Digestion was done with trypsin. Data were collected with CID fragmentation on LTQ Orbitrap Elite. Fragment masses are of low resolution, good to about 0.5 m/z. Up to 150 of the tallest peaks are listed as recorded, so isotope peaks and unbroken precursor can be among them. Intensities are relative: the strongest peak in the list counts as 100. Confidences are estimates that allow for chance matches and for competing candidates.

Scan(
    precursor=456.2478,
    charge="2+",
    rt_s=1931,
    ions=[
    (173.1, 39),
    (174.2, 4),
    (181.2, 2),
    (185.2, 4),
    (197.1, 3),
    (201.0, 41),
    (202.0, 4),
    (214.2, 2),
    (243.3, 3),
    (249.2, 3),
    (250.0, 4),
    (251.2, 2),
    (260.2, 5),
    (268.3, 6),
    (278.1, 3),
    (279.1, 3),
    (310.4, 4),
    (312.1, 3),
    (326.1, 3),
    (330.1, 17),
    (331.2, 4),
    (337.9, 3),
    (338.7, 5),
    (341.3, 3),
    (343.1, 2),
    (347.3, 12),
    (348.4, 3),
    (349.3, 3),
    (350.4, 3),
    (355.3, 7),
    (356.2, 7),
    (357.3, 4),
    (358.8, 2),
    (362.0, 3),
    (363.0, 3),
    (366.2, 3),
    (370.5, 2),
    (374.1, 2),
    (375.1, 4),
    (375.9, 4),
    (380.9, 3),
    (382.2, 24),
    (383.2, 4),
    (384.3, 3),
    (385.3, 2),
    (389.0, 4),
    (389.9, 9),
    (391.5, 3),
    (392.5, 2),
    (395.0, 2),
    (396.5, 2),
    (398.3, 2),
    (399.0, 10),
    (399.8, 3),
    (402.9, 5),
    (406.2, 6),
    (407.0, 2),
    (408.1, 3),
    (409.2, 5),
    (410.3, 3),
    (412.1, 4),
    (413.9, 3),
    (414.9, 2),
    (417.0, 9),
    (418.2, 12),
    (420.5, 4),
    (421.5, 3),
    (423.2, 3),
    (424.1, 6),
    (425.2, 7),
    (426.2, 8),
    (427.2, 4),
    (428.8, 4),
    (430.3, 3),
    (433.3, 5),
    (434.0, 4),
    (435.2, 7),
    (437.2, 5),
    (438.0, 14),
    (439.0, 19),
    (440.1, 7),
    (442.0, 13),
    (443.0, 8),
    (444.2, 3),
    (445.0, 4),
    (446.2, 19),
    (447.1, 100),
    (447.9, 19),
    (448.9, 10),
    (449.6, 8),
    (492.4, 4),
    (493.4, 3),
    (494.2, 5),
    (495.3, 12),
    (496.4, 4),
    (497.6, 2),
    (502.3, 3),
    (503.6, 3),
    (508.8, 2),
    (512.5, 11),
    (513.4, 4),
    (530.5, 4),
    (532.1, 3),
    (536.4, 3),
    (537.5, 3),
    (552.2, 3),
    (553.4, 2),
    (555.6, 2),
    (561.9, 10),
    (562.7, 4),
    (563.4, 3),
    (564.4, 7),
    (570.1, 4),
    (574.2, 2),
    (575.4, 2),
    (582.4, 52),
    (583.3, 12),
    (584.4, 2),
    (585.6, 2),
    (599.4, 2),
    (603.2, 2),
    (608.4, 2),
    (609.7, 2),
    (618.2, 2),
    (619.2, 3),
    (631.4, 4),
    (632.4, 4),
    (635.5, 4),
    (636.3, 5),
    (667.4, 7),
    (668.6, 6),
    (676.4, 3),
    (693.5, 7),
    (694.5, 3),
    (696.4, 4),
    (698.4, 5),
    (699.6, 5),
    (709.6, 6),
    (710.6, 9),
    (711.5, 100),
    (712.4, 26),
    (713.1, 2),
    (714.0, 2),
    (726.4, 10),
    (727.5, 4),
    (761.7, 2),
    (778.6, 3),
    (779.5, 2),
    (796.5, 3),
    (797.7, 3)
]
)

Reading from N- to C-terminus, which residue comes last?
Arginine, symbol R.

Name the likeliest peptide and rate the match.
{"SLESINSR[Label:13C(6)]": 0.98}

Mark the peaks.
173.1 -> a2; 181.2 -> y1; 201.0 -> b2; 330.1 -> b3; 347.3 -> y6-H2O++; 382.2 -> y3; 383.2 -> y3 isotope; 417.0 -> b4; 447.1 -> precursor-H2O++; 495.3 -> y4; 496.4 -> y4 isotope; 582.4 -> y5; 583.3 -> y5 isotope; 711.5 -> y6; 712.4 -> y6 isotope

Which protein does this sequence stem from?
Large ribosomal subunit protein eL30 (RPL30, P62888), residues 10 to 17.

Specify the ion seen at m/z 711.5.
Peak at m/z 711.5, assigned y6: the last 6 residues (ESINSR), charge 1+.

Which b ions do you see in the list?
b2, b3 and b4.